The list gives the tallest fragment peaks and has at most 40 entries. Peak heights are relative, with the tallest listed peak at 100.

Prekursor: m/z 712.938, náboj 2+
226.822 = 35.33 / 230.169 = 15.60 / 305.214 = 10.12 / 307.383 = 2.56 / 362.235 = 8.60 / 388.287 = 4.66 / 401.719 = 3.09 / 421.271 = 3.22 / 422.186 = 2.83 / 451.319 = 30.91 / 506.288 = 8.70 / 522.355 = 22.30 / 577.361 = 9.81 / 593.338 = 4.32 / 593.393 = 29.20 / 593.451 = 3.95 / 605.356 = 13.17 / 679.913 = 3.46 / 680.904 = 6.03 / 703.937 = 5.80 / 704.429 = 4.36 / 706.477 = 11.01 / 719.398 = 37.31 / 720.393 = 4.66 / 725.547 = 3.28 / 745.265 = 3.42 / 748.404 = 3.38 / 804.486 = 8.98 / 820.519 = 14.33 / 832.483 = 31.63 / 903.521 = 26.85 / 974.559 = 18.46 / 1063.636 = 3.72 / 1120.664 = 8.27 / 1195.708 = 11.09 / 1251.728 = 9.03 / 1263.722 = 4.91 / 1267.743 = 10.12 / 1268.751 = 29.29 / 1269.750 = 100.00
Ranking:
1. [+304.2071]-GSGVNIAAK[+304.2071]	confident
Molecular formula: C50[13C]14H111N13[15N]4O18 | Explained intensity: 53% | Cleavages seen: 7 of 8 | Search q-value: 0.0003 | From protein: Murein L,D-transpeptidase catalytic domain family protein (Bd2940, Q6MJ45) | Stretches of unproven order: S2-G3
Explained peaks:
305.214,tag ion
362.235,b1
421.271,a2
451.319,y1
506.288,b3
522.355,y2
577.361,a4
593.393,y3
605.356,b4
703.937,precursor-H2O++
704.429,precursor-NH3++
706.477,y4
719.398,b5
804.486,a6
820.519,y5
832.483,b6
903.521,b7
974.559,b8
1063.636,y8

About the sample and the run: Taxonomy: Bdellovibrio bacteriovorus HD100. Recorded for this sample: strain: HD100 and K-12 MG1655; material: cell pellet; genotype: wild type; medium: Ca/HEPES buffer. The protein sample was treated with trypsin for digestion. The mass spectrometer used for acquisition was Orbitrap Fusion Lumos.